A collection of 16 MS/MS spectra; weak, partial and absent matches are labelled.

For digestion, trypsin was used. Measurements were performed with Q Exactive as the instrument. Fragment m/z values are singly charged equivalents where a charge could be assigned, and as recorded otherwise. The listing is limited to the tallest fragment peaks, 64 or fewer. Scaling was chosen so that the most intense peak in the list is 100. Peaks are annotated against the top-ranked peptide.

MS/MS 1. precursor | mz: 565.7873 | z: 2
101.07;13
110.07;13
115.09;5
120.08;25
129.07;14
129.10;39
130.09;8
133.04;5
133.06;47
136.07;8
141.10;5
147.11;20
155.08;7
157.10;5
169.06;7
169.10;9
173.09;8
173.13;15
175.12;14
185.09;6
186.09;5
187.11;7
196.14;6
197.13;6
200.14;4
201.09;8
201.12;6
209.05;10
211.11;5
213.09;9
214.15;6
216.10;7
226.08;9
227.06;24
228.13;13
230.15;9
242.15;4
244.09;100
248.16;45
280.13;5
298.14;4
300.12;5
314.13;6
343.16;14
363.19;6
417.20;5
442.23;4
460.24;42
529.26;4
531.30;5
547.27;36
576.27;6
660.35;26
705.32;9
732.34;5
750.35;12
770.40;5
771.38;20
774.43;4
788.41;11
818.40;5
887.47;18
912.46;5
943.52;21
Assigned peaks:
y1 +K	147.11
y2 +T	248.16
y3 +D	363.19
y4 +P	460.24
y5 +S	547.27
y6 +I	660.35
y7 +Q	788.41
y8 +V	887.47
b2 +DQ	244.09
b3 +V	343.16
y1-18	129.10
y1-17	130.09
y2-18	230.15
y4-18	442.23
y5-18	529.26
y7-18	770.40
y7-17	771.38
b2-18	226.08
b2-17	227.06
a2	216.10
int(SP-28)	157.10
int(IS-28)	173.13
int(SP)	185.09
int(QV-28)	200.14
int(IS)	201.12
int(PD)	213.09
int(QI-28)	214.15
int(QV)	228.13
int(QI)	242.15
int(SPD)	300.12
int(PDT)	314.13
Q immonium	101.07
Interpretation: DQVQISPDTK
Estimated confidence: near certain, 99%
Error: -1.3 ppm
Precursor neutral mass: 1129.560 Da

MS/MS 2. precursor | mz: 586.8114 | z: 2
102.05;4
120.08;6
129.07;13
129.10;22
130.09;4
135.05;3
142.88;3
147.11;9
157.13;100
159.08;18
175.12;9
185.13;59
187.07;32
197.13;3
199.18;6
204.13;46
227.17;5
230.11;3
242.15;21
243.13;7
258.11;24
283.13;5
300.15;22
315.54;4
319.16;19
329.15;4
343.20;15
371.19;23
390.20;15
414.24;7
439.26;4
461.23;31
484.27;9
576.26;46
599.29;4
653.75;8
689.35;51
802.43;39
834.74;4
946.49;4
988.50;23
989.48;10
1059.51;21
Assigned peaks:
y1 +K	147.11
y2 +G	204.13
y3 +D	319.16
y4 +A	390.20
y5 +A	461.23
y6 +D	576.26
y7 +L	689.35
y8 +L	802.43
y10 +GE	988.50
b2 +LA	185.13
b3 +G	242.15
b4 +E	371.19
b5 +L	484.27
y1-18	129.10
y1-17	130.09
a2	157.13
a4	343.20
int(AG)	129.07
int(GE-28)	159.08
int(GE)	187.07
int(LL-28)	199.18
int(LL)	227.17
int(EL)	243.13
int(AGE)	258.11
int(GEL)	300.15
E immonium	102.05
Interpretation: LAGELLDAADGK
Estimated confidence: near certain, 99%
Error: -0.2 ppm
Precursor neutral mass: 1171.608 Da

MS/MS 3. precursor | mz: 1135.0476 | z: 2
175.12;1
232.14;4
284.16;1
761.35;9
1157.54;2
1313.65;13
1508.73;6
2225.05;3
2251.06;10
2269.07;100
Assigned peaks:
y1 +R	175.12
y2 +G	232.14
y7	761.35
y11	1157.54
y12 +R	1313.65
b14	1508.73
b3-18	284.16
p	2269.07
Interpretation: ISTVGYGYDRPIADNNTAEGR
Estimated confidence: very likely, 90%
Error: +1.6 ppm
Precursor neutral mass: 2268.081 Da

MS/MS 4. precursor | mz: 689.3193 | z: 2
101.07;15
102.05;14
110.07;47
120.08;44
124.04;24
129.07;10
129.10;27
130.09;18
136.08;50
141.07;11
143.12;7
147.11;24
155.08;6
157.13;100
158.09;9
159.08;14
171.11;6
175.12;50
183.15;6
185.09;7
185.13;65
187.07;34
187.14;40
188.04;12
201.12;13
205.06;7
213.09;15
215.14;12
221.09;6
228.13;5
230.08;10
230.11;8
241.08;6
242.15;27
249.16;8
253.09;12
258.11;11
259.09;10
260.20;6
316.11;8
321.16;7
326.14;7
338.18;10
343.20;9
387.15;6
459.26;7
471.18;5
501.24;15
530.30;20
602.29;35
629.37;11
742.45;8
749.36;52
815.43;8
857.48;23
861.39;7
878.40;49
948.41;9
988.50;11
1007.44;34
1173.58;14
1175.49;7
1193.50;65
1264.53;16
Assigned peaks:
y1 +R	175.12
y2 +Y	338.18
y3 +Y	501.24
y4 +T	602.29
y5 +F	749.36
y6 +E	878.40
y7 +E	1007.44
y9 +GE	1193.50
y10 +A	1264.53
b2 +LA	185.13
b3 +G	242.15
y1-17	158.09
y2-17	321.16
y9-18	1175.49
a2	157.13
int(AG-28)	101.07
int(AG)	129.07
int(GE-28)	159.08
int(GE)	187.07
int(EE-18)	241.08
int(AGE)	258.11
int(EE)	259.09
int(GEE)	316.11
int(AGEE)	387.15
E immonium	102.05
F immonium	120.08
Y immonium	136.08
Interpretation: LAGEEEFTYYR
Estimated confidence: near certain, 99%
Error: -0.6 ppm
Precursor neutral mass: 1376.624 Da

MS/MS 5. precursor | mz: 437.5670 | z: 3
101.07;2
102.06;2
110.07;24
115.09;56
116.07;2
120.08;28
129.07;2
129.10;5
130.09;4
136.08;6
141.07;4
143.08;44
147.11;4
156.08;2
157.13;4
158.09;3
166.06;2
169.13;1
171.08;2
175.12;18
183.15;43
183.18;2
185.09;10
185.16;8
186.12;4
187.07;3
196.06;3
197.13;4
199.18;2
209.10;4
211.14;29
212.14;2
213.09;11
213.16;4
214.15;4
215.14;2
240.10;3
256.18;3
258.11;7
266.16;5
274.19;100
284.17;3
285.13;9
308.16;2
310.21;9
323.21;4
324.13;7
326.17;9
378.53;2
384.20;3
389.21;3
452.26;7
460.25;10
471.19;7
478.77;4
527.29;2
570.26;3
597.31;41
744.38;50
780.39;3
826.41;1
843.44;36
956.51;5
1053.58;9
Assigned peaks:
y1 +R	175.12
y2 +V	274.19
y3 +D	389.21
y4 +A	460.25
y5 +H	597.31
y6 +F	744.38
y7 +V	843.44
y8^2 +I	478.77
y9 +P	1053.58
y9^2	527.29
b2 +AA	143.08
b3 +D	258.11
y1-17	158.09
y2-18	256.18
y7-17	826.41
b3-18	240.10
a2	115.09
int(PI-28)	183.15
int(DP-28)	185.09
int(IV-28)	185.16
int(AD)	187.07
int(HA)	209.10
int(PI)	211.14
int(DP)	213.09
int(IV)	213.16
int(FH)	285.13
int(PIV)	310.21
int(HAD)	324.13
int(DPI)	326.17
int(VFH)	384.20
int(FHAD)	471.19
H immonium	110.07
F immonium	120.08
Interpretation: AADPIVFHADVR
Estimated confidence: near certain, 99%
Error: +1.0 ppm
Precursor neutral mass: 1309.679 Da

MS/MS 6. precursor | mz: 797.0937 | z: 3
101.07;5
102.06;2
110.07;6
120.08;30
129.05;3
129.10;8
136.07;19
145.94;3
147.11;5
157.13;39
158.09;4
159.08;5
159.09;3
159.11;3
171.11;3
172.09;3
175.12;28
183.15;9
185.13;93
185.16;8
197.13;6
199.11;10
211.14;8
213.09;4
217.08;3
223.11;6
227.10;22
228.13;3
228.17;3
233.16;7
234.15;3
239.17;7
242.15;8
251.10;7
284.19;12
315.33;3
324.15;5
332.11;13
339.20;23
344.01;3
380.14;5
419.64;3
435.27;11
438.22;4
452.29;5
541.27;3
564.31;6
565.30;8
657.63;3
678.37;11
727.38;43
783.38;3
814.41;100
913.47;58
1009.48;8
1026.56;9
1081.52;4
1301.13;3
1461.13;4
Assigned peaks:
y1 +R	175.12
y3 +FI	435.27
y4 +E	564.31
y5 +Y	727.38
y6 +S	814.41
y7 +V	913.47
y8 +L	1026.56
b2 +AI	185.13
b3 +V	284.19
y1-17	158.09
a2	157.13
int(PL-28)	183.15
int(VP)	197.13
int(PE-28)	199.11
int(PL)	211.14
int(TD)	217.08
int(SY-28)	223.11
int(PE)	227.10
int(LQ)	242.15
int(SY)	251.10
int(PEP)	324.15
int(TDD)	332.11
int(PLQ)	339.20
int(SYE)	380.14
int(PLQI)	452.29
Q immonium	101.07
E immonium	102.06
F immonium	120.08
Y immonium	136.07
Interpretation: AIVPEPLQITDDALVSYEFIR
Estimated confidence: very likely, 90%
Error: +0.7 ppm
Precursor neutral mass: 2388.259 Da

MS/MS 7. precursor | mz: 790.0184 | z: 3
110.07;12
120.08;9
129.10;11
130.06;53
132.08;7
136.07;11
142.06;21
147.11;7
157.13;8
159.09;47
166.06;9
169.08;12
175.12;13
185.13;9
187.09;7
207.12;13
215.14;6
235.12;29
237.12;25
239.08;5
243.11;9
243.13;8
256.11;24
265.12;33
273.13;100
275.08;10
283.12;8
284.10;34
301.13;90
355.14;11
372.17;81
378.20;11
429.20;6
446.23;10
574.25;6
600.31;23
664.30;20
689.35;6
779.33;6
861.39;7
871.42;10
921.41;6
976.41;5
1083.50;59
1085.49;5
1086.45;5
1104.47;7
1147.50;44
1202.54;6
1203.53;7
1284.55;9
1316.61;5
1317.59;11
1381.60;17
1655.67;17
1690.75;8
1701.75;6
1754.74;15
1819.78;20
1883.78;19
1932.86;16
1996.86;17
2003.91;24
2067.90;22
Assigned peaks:
y1 +R	175.12
y4 +PSS	446.23
y6 +AM(ox)	664.30
y7 +D	779.33
y11	1147.50
y11^2	574.25
y12 +H	1284.55
y13 +P	1381.60
y15 +C(cam)N	1655.67
y16 +V	1754.74
y17 +E	1883.78
y18 +L	1996.86
y19 +A	2067.90
b2 +NW	301.13
b3 +A	372.17
y4-17	429.20
y6-64	600.31
y9-64	871.42
y11-64	1083.50
y16-64	1690.75
y17-64	1819.78
y18-64	1932.86
y19-64	2003.91
b2-18	283.12
b2-17	284.10
b3-17	355.14
b10-18	1203.53
a2	273.13
int(AL-28)	157.13
int(AL)	185.13
int(PH-28)	207.12
int(LE-28)	215.14
int(PH)	235.12
int(LE)	243.13
int(C(cam)N)	275.08
H immonium	110.07
W immonium	159.09
Interpretation: NWALEVC(cam)NPHPDVGDAM(ox)PSSR
Estimated confidence: near certain, 99%
Error: -1.6 ppm
Precursor neutral mass: 2367.033 Da

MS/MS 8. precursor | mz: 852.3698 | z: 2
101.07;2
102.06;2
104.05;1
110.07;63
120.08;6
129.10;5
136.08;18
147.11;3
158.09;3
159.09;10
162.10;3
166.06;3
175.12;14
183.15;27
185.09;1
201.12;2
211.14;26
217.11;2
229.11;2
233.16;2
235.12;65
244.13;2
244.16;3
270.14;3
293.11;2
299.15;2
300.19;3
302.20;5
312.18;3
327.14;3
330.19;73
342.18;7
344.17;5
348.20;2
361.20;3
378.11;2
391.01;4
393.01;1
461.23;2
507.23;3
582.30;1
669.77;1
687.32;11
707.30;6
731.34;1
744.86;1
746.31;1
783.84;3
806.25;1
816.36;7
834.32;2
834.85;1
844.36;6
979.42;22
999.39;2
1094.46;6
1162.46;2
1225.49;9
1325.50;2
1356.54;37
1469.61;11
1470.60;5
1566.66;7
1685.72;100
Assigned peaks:
y1 +R	175.12
y2 +W	361.20
y4 +YY	687.32
y5 +E	816.36
y6 +Y	979.42
y7 +D	1094.46
y8 +M	1225.49
y9 +M	1356.54
y10 +L	1469.61
y11 +P	1566.66
y11^2	783.84
b2 +HP	235.12
b3 +L	348.20
y1-17	158.09
y2-17	344.17
y3-17	507.23
b2-18	217.11
b3-18	330.19
b4-18	461.23
b6-18	707.30
b8-18	999.39
b9-18	1162.46
int(PL-28)	183.15
int(PL)	211.14
int(YE)	293.11
int(PLM)	342.18
int(MMD)	378.11
E immonium	102.06
M immonium	104.05
H immonium	110.07
Y immonium	136.08
W immonium	159.09
Interpretation: HPLMMDYEYYWR
Estimated confidence: near certain, 99%
Error: -1.3 ppm
Precursor neutral mass: 1702.725 Da

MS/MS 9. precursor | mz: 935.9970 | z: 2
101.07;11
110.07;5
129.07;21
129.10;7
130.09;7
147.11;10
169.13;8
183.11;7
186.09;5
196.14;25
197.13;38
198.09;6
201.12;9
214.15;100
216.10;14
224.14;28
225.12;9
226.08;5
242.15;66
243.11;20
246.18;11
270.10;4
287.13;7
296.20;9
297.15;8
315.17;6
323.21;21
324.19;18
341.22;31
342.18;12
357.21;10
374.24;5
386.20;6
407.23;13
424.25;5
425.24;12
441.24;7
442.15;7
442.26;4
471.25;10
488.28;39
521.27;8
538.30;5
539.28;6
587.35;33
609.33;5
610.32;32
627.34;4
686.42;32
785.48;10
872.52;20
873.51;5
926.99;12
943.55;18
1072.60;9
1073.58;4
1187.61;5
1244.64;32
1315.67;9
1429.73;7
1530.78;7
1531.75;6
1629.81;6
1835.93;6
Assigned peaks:
y1 +K	147.11
y2 +V	246.18
y3 +Q	374.24
y4 +N	488.28
y5 +V	587.35
y6 +V	686.42
y7 +V	785.48
y8 +S	872.52
y9 +A	943.55
y10 +E	1072.60
y12 +GD	1244.64
y13 +A	1315.67
y14 +N	1429.73
y15 +T	1530.78
b2 +QI	242.15
b3 +V	341.22
b4 +T	442.26
b6 +NA	627.34
y1-18	129.10
y1-17	130.09
y3-17	357.21
y4-17	471.25
b2-18	224.14
b2-17	225.12
b3-18	323.21
b3-17	324.19
b4-18	424.25
b4-17	425.24
b5-18	538.30
b5-17	539.28
b6-18	609.33
b6-17	610.32
a1	101.07
a2	214.15
p-18^2	926.99
int(AG)	129.07
int(VT-18)	183.11
int(NA)	186.09
int(TN-18)	198.09
int(VT)	201.12
int(TN)	216.10
int(NQ)	243.11
int(TNA)	287.13
int(VTN-18)	297.15
int(VTN)	315.17
int(VNQ)	342.18
int(VTNA)	386.20
int(VVNQ)	441.24
Interpretation: QIVTNAGDEASVVVNQVK
Estimated confidence: near certain, 99%
Error: -0.1 ppm
Precursor neutral mass: 1869.979 Da

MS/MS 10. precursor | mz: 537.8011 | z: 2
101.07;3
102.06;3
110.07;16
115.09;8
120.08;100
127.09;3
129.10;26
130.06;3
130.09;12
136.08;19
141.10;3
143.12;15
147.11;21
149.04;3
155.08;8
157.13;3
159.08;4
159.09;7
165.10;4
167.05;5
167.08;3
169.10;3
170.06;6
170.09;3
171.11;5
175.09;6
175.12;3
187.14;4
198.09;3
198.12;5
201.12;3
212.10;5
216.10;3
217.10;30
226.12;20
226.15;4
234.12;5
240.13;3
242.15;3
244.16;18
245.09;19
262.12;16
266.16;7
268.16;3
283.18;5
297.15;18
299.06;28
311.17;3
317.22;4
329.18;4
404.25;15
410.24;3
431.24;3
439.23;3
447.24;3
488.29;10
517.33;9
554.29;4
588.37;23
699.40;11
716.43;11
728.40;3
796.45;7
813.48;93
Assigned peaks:
y1 +K	147.11
y3 +GL	317.22
y4 +S	404.25
y5 +I	517.33
y6 +A	588.37
y7 +Q	716.43
y8 +P	813.48
b2 +FN	262.12
y1-18	129.10
y1-17	130.09
y7-17	699.40
y8-17	796.45
b2-17	245.09
a2	234.12
int(GL-28)	143.12
int(GL)	171.11
int(PQ-28)	198.12
int(IS)	201.12
int(NP)	212.10
int(PQ)	226.12
int(PQA)	297.15
int(AISG)	329.18
int(PQAI)	410.24
int(PQAISG)	554.29
Q immonium	101.07
F immonium	120.08
Interpretation: FNPQAISGLK
Estimated confidence: near certain, 99%
Error: +0.7 ppm
Precursor neutral mass: 1073.588 Da

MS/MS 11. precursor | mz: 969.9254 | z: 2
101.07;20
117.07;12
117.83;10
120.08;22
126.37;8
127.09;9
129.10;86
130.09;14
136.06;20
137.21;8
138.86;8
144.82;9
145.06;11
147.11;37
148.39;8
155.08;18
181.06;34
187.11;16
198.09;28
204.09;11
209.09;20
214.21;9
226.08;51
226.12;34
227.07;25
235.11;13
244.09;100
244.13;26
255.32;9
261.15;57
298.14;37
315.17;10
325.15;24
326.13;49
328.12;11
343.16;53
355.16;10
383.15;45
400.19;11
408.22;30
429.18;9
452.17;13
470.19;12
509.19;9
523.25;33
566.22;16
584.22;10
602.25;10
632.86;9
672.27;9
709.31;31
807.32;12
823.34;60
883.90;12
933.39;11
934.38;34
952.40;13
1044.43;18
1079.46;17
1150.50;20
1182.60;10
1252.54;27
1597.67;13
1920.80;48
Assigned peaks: -
Interpretation: none found
Precursor neutral mass: 1937.836 Da

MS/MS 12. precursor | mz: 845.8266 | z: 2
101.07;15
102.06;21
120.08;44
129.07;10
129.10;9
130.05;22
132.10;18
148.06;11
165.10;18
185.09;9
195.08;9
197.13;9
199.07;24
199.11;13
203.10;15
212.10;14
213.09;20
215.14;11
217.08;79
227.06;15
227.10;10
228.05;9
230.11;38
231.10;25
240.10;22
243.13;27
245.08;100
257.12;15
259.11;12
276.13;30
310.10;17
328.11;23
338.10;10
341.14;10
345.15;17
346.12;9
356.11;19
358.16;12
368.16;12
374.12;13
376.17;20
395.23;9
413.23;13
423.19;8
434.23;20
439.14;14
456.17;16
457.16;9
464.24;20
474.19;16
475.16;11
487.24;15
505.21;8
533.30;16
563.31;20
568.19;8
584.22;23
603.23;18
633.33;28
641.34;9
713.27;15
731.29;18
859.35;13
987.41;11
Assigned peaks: -
Interpretation: none found
Precursor neutral mass: 1689.639 Da

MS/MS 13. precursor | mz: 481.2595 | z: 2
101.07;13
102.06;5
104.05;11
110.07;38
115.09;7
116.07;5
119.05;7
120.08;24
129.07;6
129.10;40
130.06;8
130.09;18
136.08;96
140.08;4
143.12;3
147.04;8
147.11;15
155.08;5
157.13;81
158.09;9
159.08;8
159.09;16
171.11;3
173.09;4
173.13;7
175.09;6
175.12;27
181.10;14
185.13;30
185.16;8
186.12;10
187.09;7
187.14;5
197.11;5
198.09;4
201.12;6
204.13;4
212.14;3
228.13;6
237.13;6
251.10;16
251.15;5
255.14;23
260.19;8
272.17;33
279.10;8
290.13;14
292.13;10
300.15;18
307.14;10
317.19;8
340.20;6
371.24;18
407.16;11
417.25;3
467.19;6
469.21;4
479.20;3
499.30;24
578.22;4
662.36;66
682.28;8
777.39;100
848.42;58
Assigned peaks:
y1 +R	175.12
y2 +P	272.17
y3 +V	371.24
y4 +Q	499.30
y5 +Y	662.36
y6 +D	777.39
y7 +A	848.42
b2 +LA	185.13
b3 +D	300.15
y1-17	158.09
y2-17	255.14
a2	157.13
int(QV)	228.13
int(DY-28)	251.10
int(DY)	279.10
int(YQ)	292.13
int(DYQ)	407.16
Q immonium	101.07
Y immonium	136.08
Interpretation: LADYQVPR
Estimated confidence: near certain, 99%
Error: +1.6 ppm
Precursor neutral mass: 960.504 Da

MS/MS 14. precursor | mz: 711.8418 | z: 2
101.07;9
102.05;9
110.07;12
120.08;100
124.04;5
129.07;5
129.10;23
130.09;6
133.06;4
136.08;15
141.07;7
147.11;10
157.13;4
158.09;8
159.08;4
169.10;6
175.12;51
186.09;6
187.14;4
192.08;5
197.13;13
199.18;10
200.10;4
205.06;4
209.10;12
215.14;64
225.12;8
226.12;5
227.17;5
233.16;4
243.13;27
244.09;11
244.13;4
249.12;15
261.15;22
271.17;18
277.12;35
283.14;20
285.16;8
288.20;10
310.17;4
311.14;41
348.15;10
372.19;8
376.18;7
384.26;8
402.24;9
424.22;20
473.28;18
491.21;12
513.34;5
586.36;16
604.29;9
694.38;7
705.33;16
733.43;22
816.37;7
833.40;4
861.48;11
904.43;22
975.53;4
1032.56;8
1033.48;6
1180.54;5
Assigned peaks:
y1 +R	175.12
y2 +I	288.20
y3 +N	402.24
y4 +A	473.28
y5 +L	586.36
y6 +F	733.43
y7 +Q	861.48
y8 +N	975.53
y9 +G	1032.56
b3 +GEG	244.09
y1-17	158.09
y2-17	271.17
a2	159.08
Q immonium	101.07
E immonium	102.05
F immonium	120.08
Interpretation: GEGM(ox)GNQFLANIR
Estimated confidence: near certain, 99%
Error: -2.2 ppm
Precursor neutral mass: 1421.669 Da

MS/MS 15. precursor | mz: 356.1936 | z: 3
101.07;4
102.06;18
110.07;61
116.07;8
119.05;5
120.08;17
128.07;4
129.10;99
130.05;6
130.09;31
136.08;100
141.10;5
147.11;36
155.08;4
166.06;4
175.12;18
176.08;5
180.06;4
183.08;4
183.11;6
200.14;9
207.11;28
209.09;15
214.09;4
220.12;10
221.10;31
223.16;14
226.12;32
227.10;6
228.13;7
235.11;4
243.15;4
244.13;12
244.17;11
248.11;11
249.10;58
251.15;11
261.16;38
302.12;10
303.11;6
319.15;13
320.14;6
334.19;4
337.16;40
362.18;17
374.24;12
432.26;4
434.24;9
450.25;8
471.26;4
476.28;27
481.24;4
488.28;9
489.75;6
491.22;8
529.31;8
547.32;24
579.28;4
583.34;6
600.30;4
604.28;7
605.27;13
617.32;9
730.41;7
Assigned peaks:
y1 +K	147.11
y2 +N	261.16
y3 +I	374.24
y4 +N	488.28
y5 +E	617.32
y6 +I	730.41
y7^2 +H	434.24
b3 +AQH	337.16
b4 +I	450.25
b5 +E	579.28
y1-18	129.10
y1-17	130.09
y2-18	243.15
y2-17	244.13
y4-17	471.26
y5-17	600.30
y8-17^2	489.75
b2-17	183.08
b3-18	319.15
b3-17	320.14
Q immonium	101.07
E immonium	102.06
H immonium	110.07
Interpretation: AQHIENINK
Estimated confidence: near certain, 99%
Error: +2.1 ppm
Precursor neutral mass: 1065.559 Da

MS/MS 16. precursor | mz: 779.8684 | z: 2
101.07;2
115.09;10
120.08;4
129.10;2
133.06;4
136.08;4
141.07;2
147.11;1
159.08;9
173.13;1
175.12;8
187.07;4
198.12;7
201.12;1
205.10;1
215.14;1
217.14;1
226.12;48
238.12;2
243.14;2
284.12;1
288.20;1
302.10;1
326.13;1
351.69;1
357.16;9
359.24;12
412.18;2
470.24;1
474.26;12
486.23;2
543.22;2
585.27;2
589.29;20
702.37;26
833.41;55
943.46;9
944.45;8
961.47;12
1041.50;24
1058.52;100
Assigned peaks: -
Interpretation: none found
Precursor neutral mass: 1557.722 Da